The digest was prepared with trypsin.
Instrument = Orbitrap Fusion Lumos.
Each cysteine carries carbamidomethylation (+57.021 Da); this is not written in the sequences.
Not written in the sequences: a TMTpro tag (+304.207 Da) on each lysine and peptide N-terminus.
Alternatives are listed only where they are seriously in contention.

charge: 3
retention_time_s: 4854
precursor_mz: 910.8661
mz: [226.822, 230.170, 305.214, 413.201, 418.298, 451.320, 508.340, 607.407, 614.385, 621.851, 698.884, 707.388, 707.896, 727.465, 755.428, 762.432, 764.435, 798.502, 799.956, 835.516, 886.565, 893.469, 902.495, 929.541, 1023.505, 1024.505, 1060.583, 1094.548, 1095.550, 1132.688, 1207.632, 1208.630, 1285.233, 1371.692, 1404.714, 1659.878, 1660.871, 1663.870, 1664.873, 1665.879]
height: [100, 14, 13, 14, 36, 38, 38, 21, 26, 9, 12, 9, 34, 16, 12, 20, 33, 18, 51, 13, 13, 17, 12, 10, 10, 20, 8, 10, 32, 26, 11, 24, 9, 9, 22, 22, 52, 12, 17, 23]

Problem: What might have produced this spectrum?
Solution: W[Trp->Kynurenin]KEGEATLAPSLDLVGK, probability 0.85

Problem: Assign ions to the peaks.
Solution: y1 (451.320), y2 (508.340), y3 (607.407), y5 (835.516), y8 (1132.688), y15++ (902.495), b5++ (621.851), b7++ (707.896), b8++ (764.435), b9++ (799.956), b7-H2O++ (698.884), b8-H2O++ (755.428), int(PSLD) (413.201), cleaved tag (305.214)

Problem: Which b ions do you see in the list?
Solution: b5, b7, b8 and b9.

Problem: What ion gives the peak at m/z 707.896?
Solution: m/z 707.896, ion b7++, the first 7 residues (WKEGEAT), charge 2+.

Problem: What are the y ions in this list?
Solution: y1, y2, y3, y5, y8 and y15.

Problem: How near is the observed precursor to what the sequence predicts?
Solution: A theoretical m/z of 910.8668 puts the error at -0.7 ppm.